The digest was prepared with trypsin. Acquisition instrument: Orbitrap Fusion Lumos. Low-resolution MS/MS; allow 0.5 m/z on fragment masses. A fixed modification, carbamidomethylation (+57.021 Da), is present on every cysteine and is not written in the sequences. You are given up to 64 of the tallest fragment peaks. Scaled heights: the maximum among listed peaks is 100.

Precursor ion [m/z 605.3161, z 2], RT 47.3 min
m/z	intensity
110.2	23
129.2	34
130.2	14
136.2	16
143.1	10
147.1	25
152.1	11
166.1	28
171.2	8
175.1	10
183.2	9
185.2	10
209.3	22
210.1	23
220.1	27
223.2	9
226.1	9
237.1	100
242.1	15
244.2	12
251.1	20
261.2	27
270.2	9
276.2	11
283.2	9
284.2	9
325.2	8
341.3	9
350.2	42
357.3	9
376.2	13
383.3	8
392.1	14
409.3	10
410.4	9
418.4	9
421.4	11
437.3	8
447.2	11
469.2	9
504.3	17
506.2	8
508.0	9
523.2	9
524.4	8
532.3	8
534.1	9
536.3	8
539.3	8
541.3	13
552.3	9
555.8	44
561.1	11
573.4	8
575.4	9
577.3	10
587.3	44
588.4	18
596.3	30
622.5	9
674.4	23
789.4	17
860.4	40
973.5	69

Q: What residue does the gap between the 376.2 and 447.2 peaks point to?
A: It works out to 71.0, which fits alanine (A) (residue mass 71.0).

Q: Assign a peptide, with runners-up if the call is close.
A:
* VHLADGLGADNK - 99%

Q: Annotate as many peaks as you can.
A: 147.1 [y1]; 261.2 [y2]; 376.2 [y3]; 447.2 [y4]; 504.3 [y5]; 674.4 [y7]; 789.4 [y8]; 860.4 [y9]; 973.5 [y10]; 555.8 [y11 2+]; 237.1 [b2]; 350.2 [b3]; 421.4 [b4]; 536.3 [b5]; 532.3 [b11 2+]; 129.2 [y1-H2O]; 596.3 [precursor-H2O 2+]; 110.2 [immonium H]

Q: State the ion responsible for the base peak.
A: The annotation at m/z 237.1 is b2, which stands for the first 2 residues (VH), charge 1+.

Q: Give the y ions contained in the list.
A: y1, y2, y3, y4, y5, y7, y8, y9, y10 and y11.

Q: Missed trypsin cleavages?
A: No missed sites.